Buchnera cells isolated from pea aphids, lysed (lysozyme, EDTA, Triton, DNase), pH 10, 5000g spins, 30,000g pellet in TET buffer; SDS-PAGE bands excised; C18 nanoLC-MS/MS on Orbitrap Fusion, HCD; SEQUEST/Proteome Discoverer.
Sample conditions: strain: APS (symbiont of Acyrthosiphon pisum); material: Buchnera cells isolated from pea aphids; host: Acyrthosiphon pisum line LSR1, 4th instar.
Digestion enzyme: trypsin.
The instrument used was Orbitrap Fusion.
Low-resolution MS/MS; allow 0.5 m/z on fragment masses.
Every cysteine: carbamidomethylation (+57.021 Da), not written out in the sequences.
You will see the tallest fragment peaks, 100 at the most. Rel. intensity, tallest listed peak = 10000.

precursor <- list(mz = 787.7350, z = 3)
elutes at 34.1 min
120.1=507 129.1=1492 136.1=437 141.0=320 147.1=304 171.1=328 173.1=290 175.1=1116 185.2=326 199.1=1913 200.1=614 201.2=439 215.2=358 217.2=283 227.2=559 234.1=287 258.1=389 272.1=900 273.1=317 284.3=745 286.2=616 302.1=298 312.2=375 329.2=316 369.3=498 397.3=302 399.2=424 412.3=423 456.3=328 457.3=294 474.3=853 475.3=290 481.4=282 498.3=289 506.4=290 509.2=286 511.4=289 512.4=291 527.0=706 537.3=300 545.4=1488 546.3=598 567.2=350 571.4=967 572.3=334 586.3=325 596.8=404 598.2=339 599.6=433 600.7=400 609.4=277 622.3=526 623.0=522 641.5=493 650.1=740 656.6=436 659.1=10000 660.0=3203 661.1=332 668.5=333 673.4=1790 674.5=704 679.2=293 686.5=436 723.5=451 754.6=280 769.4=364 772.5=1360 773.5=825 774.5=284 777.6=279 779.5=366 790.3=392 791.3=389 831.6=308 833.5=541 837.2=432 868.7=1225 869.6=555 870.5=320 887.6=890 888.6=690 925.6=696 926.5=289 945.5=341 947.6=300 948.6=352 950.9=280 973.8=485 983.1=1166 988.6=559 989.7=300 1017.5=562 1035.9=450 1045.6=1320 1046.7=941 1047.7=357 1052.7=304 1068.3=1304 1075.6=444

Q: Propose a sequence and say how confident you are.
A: IIGIDLGTTNSCVAIM(+15.99)DGNKPR (very strong)

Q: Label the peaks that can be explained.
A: 175.1 = y1; 199.1 = a2 or b4++; 227.2 = b2; 272.1 = y2; 284.3 = b3; 397.3 = b4; 512.4 = b5; 571.4 = y5; 572.3 = y5 13C; 686.5 = y6; 833.5 = y7; 868.7 = y16++; 983.1 = y18++; 1017.5 = y9; 1045.6 = b20++; 1068.3 = y20++

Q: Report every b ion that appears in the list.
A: b2, b3, b4, b5 and b20.

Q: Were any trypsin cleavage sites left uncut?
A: No.

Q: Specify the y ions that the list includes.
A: y1, y2, y5, y6, y7, y9, y16, y18 and y20.

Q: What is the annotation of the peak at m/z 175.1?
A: mz=175.1; ion=y1; description=the last residue (R), charge 1+